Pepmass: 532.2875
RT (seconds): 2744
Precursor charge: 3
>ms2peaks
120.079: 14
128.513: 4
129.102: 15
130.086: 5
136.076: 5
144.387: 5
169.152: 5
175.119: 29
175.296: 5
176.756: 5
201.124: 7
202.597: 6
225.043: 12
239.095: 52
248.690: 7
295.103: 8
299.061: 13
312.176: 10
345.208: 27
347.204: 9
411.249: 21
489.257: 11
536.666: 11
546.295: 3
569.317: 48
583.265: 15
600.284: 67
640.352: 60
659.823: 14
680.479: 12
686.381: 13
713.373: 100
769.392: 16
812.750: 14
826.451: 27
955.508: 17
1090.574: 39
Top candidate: RWEQLLEASAVHR
Chance of being right: 0.99
Calculated mass: 1593.8376 Da; Matched intensity: 56%; Bond coverage: 8 of 12; Measured neutral mass: 1593.841 Da; Residues the ladder does not order: R1-Q4, S9-A10
Explained peaks:
175.119 → y1
312.176 → y2
411.249 → y3
569.317 → y5
640.352 → y6
769.392 → y7
600.284 → b4
713.373 → b5
826.451 → b6
955.508 → b7
583.265 → b4-NH3

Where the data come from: Proteolytic enzyme: trypsin. Spectrometer: Q Exactive.